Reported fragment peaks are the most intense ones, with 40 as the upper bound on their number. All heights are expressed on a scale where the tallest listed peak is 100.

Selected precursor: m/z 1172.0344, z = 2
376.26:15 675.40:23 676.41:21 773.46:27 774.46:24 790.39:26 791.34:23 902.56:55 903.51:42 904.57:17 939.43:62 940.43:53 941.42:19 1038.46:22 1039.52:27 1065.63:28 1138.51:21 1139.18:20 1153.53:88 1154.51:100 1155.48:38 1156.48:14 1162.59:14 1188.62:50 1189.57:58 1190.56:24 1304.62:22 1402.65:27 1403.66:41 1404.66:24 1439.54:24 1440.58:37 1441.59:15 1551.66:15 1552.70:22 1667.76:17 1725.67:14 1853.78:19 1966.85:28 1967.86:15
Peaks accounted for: 773.46 b6 | 902.56 b7 | 1552.70 b12 | 1667.76 b13 | 1853.78 b14 | 1966.85 b15 | 1967.86 b15 isotope
Rank 1: LVQYLREC(+57.02)EDVM(+15.99)DWIN(+0.98)DK (confidence 50%) or LVQYLREC(+57.02)EDVM(+15.99)DWINDK with an M+1 precursor (confidence 20%)
The 1 Da shift has two readings: isotope or deamidation.
Neutral mass: 2342.054 Da

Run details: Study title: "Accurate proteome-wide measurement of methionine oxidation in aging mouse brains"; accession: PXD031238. Sample: Mus musculus. The sample: strain: C57BL/6; material: brain cortex. enzyme=trypsin. Tandem mass spectra were obtained on Orbitrap Fusion Lumos by means of CID fragmentation. Fragment tolerance: 0.5 m/z.